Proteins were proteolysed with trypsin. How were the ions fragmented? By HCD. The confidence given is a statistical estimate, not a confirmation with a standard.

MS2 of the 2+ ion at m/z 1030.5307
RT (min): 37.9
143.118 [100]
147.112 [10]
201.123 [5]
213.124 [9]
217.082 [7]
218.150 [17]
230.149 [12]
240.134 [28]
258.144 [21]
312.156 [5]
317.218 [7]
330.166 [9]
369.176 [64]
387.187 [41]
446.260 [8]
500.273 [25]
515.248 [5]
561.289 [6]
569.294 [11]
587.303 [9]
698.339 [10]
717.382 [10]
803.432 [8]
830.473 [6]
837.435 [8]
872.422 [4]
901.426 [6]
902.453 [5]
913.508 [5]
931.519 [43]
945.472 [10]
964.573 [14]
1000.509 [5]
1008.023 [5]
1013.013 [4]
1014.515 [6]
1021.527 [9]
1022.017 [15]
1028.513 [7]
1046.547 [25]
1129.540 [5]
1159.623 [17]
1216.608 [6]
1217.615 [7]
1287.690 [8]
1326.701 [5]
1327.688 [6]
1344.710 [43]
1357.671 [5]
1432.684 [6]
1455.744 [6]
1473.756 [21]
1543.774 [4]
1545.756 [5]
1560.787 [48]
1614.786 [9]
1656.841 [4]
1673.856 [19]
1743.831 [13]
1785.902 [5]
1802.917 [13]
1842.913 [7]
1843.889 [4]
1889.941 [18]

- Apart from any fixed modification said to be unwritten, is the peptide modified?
  Yes, the peptide has carbamidomethylation on the N-terminus.

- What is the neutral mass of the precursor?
  With 1.00728 as the proton mass, (m/z − 1.00728) × 2 = 2059.047 Da.

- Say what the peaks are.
  147.112	y1
218.150	y2
317.218	y3
446.260	y4
561.289	y5
717.382	y6
830.473	y7
931.519	y8
1046.547	y9
1159.623	y10
1287.690	y11
1344.710	y12
1473.756	y13
1560.787	y14
1673.856	y15
837.435	y15^2
1802.917	y16
1889.941	y17
945.472	y17^2
258.144	b2
387.187	b3
500.273	b4
587.303	b5
901.426	b8
1014.515	b9
1129.540	b10
1614.786	b14
1743.831	b15
872.422	b15^2
1842.913	b16
201.123	y2-NH3
913.508	y8-H2O
1326.701	y12-H2O
1327.688	y12-NH3
1455.744	y13-H2O
1656.841	y15-NH3
240.134	b2-H2O
369.176	b3-H2O
569.294	b5-H2O
698.339	b6-H2O
143.118	a1
230.149	a2
1021.527	p-H2O^2
1022.017	p-NH3^2
217.082	int SE
312.156	int SEL-H2O
330.166	int SEL

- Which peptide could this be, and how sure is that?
  (+57.02)-ISELSEGQIDTLRDEVAK
How sure: fairly high
Lower-ranked matches: none

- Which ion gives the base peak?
  Ion a1 is the peak at m/z 143.118: the first residue (I), charge 1+, minus CO.